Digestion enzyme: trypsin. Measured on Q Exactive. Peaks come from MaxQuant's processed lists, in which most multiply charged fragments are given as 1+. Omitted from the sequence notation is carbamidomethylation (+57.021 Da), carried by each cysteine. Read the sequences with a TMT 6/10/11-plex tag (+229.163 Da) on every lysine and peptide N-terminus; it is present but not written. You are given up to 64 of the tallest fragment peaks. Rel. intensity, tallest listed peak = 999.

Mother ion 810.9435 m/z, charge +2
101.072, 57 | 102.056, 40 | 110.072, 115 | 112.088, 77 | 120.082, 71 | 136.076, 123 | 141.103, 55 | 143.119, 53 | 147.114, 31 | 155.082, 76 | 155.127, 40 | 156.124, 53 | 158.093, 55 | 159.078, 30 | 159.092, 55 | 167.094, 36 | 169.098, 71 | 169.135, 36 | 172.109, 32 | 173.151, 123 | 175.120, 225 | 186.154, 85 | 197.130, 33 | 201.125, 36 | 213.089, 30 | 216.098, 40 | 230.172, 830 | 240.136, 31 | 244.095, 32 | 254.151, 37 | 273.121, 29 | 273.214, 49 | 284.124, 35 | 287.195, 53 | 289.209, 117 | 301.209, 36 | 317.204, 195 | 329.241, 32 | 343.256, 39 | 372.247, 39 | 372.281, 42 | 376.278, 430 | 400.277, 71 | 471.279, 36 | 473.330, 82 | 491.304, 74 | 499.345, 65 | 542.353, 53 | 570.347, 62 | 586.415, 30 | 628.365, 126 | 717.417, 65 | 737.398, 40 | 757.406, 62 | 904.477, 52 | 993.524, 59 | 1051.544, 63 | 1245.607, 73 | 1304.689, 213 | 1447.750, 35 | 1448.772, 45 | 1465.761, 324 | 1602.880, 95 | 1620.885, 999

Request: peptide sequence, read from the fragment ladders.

Precursor neutral mass is 1619.872 Da (m/z 810.9435, charge state 2+).

From a start of water plus a proton (19.018), the y ions read from the C-terminal end:
y1 376.278: +357.260 = K(+229.16)
y2 491.304: +115.026 = D
y3 628.365: +137.061 = H
y4 757.406: +129.041 = E
y5 904.477: +147.071 = F
y6 1051.544: +147.067 = F
y 1304.689: +253.145 = perhaps P + R (order unknown)
Beyond the last y ion, up to the whole peptide (MH+): 316.19 = S with the terminal +229.16

b ions: N-terminus first, starting mass one proton (1.007):
b1 317.204: +316.197 = S with the terminal +229.16
b3 471.279: +154.075 = perhaps G + P (order unknown)
b4 570.347: +99.068 = V
b5 717.417: +147.070 = F
b7 993.524: +276.107 = perhaps E + F (order unknown)
b9 1245.607: +252.083 = perhaps D + H (order unknown)
Subtracting water and the last b ion from MH+: 357.26 = K(+229.16)

What the steps support is S[154.075 Da]VFFEHDK; they leave the rest open.

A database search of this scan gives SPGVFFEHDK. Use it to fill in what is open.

- PG: calculated 154.074, observed 154.075
Total: 1619.871 Da calculated, 1619.872 Da from the precursor.

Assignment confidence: 0.99
Fragment ions: 102.056 imm(E); 110.072 imm(H); 120.082 imm(F); 230.172 intact tag; 254.151 internal PGV; 289.209 a1+; 317.204 b1+; 376.278 y1+; 471.279 b3+; 491.304 y2+; 542.353 a4+; 570.347 b4+; 628.365 y3+; 717.417 b5+; 757.406 y4+; 904.477 y5+; 993.524 b7+; 1051.544 y6+; 1245.607 b9+; 1304.689 y9+; 1620.885 precursor+